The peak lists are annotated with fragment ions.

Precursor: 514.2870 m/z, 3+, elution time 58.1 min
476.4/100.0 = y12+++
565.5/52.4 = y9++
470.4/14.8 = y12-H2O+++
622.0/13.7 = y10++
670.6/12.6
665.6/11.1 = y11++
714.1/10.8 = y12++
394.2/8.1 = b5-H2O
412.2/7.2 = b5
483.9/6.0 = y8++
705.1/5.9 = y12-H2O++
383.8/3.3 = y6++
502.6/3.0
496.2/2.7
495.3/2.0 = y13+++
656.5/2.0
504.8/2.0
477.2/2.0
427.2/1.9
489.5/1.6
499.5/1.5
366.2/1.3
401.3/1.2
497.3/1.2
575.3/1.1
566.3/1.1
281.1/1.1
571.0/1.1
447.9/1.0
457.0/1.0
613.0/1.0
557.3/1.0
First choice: GGPSIYISHLDLLR
Estimated probability: 0.99
Competing matches: none
PTMs: none
Theoretical neutral mass: 1539.8409 Da
Mass error: -1.1 ppm
Cleavages seen: 7 of 13
Observed mass: 1539.839 Da
Residues whose order the peaks leave open: I7-S8, H9-R14

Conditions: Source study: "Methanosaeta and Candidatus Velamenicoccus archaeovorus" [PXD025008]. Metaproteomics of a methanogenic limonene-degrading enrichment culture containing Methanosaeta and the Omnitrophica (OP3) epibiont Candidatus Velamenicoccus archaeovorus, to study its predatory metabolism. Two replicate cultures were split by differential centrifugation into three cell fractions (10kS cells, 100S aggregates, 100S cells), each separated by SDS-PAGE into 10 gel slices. Recorded for this sample: run type: fraction series; organism: Methanosaeta and Candidatus Velamenicoccus archaeovorus (enrichment culture); material: cells; medium: methanogenic medium with limonene as carbon source; fraction: gel slice 10. Proteins were proteolysed with trypsin. Tandem mass spectra were obtained on LTQ Orbitrap Velos by means of CID fragmentation. Low-resolution MS/MS; allow 0.5 m/z on fragment masses.